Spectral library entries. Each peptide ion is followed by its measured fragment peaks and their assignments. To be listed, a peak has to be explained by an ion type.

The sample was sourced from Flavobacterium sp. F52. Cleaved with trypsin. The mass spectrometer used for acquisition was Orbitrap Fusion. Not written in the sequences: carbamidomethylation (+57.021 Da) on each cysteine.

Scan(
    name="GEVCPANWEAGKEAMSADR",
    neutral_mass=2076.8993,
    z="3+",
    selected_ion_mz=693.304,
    mz=[258.143, 286.138, 329.127, 418.173, 446.168, 448.212, 469.214, 482.727, 579.251, 598.260, 631.281, 650.291, 669.295, 675.806, 687.299, 687.635, 728.294, 732.827, 768.343, 768.850, 779.332, 807.870, 808.356, 816.873, 888.374, 896.887, 907.421, 946.420, 964.452, 965.447, 1035.486, 1164.531],
    intensity=[14, 59, 18, 58, 108, 10, 10, 12, 14, 274, 69, 42, 13, 36, 38, 62, 10, 68, 36, 65, 31, 11, 10, 999, 14, 431, 16, 130, 10, 12, 18, 11],
    assignment=["a3", "b3", "int. CPA", "a4", "b4", "y4", "int. PANW", "y9++", "y5", "y16+++", "y17+++", "y6", "int. PANWEA", "y12++", "precursor-H2O+++", "precursor-NH3+++", "b7", "y13++", "y14++", "y14++ isotope", "y7", "y15-H2O++", "y15-NH3++", "y15++", "y16-NH3++", "y16++", "y8", "y17++", "y9", "y9 isotope", "y10", "y11"]
)
Probability: 99%

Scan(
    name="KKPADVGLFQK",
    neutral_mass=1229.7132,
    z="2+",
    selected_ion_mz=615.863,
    mz=[487.768, 543.306, 551.819, 592.345, 691.414, 877.473, 974.527],
    intensity=[157, 89, 222, 100, 120, 84, 999],
    assignment=["y9++", "y10-NH3++", "y10++", "y5", "y6", "y8", "y9"]
)
Probability: 99%